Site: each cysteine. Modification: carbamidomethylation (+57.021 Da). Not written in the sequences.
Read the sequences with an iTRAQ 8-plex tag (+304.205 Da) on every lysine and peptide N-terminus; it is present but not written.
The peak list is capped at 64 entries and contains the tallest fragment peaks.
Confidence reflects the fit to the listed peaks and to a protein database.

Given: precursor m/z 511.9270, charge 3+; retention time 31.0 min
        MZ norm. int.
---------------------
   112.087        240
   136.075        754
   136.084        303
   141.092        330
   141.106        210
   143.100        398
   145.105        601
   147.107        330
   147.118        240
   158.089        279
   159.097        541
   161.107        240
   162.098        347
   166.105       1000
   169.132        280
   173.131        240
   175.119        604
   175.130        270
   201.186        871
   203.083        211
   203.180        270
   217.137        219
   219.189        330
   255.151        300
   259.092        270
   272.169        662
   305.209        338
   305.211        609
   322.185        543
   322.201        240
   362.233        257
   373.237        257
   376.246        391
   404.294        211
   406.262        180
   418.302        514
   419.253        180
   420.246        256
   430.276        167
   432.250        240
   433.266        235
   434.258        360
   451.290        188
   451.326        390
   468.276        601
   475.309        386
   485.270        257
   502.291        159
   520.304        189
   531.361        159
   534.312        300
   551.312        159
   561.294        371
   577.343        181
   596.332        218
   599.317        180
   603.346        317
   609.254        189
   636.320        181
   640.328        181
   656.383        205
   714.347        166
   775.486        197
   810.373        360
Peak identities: imm(R-NH3) = 112.09, imm(Y) = 136.08, y1-NH3 = 158.09, y1 = 175.12, whole tag = 305.21, y2 = 322.19, b1 = 468.28, b2 = 596.33, y6 = 810.37
Peptide matches: {"YQQPFEDFR": "99%"}
Modified residues: only the fixed ones
Explained intensity: 20%
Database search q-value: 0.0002
Source protein: 1-phosphatidylinositol 4,5-bisphosphate phosphodiesterase gamma (PLCG1, A0ABI7ZB57)
Residues: 1254-1262
Organism: Felis catus
Neutral mass: 1532.759 Da
Order taken from the database: P4-D7

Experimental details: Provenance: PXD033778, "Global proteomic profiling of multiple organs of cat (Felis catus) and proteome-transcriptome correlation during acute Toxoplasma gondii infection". Sample: Felis catus. Conditions of this sample: time: 7 days post-infection. Digestion was done with trypsin. For these measurements the instrument was TripleTOF 5600.